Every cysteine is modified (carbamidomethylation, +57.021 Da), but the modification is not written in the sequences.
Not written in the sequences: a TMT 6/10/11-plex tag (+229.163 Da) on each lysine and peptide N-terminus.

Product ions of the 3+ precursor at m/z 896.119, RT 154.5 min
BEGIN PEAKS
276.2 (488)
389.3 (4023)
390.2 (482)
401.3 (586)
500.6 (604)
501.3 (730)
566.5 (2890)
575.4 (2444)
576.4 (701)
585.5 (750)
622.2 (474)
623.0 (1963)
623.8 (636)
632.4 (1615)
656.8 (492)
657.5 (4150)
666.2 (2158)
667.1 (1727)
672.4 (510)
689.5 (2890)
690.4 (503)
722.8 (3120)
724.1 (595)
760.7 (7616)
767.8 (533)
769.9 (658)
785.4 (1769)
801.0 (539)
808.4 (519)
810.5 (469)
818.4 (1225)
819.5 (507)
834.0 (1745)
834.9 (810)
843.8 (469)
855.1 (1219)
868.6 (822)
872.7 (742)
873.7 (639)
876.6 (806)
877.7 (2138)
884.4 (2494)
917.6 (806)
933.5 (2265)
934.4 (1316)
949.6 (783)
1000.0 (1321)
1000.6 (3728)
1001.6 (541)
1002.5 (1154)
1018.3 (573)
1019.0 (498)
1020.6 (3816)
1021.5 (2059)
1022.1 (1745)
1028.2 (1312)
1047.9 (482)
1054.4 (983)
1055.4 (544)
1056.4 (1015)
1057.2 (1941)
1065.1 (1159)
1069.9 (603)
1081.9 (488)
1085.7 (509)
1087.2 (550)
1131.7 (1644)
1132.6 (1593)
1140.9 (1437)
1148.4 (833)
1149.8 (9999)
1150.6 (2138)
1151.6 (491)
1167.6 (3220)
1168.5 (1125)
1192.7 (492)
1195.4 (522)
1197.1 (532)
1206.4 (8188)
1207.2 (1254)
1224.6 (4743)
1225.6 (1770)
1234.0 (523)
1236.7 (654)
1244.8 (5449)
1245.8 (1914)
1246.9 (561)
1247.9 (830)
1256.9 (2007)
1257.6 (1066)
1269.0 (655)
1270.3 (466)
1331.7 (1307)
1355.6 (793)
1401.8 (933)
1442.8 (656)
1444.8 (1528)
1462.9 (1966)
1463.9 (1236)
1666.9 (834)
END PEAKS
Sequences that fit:
1. LIESLSQMLSMGFSDEGGWLTR	high, 99%
Modifications: only the fixed ones
Formula: C115[13C]4H189N28[15N]O37S2
Calculated mass: 2685.3345 Da
Intensity explained: 67%
Bond coverage: 18 of 21
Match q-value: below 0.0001
Protein: Sequestosome-1 (SQSTM1, Q13501)
Residues: 394-415
Taxon: Homo sapiens
Observed mass: 2685.335 Da
Order not fixed by the main ion series: L1-E3, S4-L5
Ion assignments: 276.2 is y2, 389.3 is y3, 575.4 is y4, 632.4 is y5, 689.5 is y6, 818.4 is y7, 933.5 is y8, 1020.6 is y9, 1167.6 is y10, 1224.6 is y11, 1355.6 is y12, 1442.8 is y13, 585.5 is b3, 785.4 is b5, 872.7 is b6, 1000.6 is b7, 1131.7 is b8, 566.5 is b8 2+, 1244.8 is b9, 623.0 is b9 2+, 1331.7 is b10, 1462.9 is b11, 760.7 is b12 2+, 1666.9 is b13, 834.0 is b13 2+, 877.7 is b14 2+, 1028.2 is b17 2+, 1149.8 is b19 2+, 1206.4 is b20 2+, 1256.9 is b21 2+, 1002.5 is y9-H2O, 722.8 is b11-H2O 2+, 868.6 is b14-H2O 2+, 1197.1 is b20-H2O 2+, 1247.9 is b21-H2O 2+, 390.2 is y3 M+1, 576.4 is y4 M+1, 690.4 is y6 M+1, 819.5 is y7 M+1, 934.4 is y8 M+1, 1001.6 is b7 M+1, 1021.5 is y9 M+1, 1168.5 is y10 M+1, 1225.6 is y11 M+1, 1245.8 is b9 M+1, 1463.9 is b11 M+1

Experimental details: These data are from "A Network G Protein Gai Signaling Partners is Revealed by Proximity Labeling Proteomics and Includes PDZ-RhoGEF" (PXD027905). The sample material stems from Homo sapiens. The enzyme used for digestion was trypsin. Setup: Orbitrap Fusion, CID. Expect fragment mass errors of up to 0.5 m/z.